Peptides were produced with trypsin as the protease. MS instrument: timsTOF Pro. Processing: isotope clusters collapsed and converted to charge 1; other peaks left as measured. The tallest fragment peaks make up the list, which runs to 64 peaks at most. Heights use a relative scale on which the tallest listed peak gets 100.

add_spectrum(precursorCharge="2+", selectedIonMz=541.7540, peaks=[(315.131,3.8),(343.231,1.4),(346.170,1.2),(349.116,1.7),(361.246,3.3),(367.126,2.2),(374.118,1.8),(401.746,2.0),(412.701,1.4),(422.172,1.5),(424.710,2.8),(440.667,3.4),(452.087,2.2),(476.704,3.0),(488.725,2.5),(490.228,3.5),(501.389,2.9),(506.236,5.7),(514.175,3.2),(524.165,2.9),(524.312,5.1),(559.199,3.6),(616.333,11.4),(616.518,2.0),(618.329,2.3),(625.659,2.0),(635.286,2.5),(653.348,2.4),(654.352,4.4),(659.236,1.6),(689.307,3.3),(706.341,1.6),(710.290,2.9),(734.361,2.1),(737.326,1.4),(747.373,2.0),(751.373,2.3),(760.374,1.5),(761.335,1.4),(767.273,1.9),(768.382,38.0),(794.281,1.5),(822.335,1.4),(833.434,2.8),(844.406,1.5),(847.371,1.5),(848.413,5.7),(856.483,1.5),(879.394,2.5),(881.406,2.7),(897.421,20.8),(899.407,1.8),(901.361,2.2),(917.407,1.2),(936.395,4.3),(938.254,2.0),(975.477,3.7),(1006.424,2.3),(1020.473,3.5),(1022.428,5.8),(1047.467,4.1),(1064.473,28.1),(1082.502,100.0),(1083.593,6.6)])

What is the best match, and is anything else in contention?
#1 ANEDEYK(hib)K: 85%
#2 ANEDEYKK(hib): 5%
Localization is not certain.

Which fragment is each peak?
| m/z | ion |
|---|---|
| 315.131 | b3 |
| 361.246 | y2 |
| 374.118 | int EDE |
| 506.236 | y7 2+ |
| 524.312 | y3 |
| 559.199 | b5 |
| 653.348 | y4 |
| 768.382 | y5 |
| 897.421 | y6 |
| 936.395 | b7 |
| 1082.502 | precursor |

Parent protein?
Peroxisomal carnitine O-octanoyltransferase (Crot, Q9DC50), residues 43 to 50.

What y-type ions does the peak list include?
y2, y3, y4, y5, y6 and y7.

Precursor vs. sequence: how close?
The calculated m/z comes out at 541.7537, for an error of +0.6 ppm.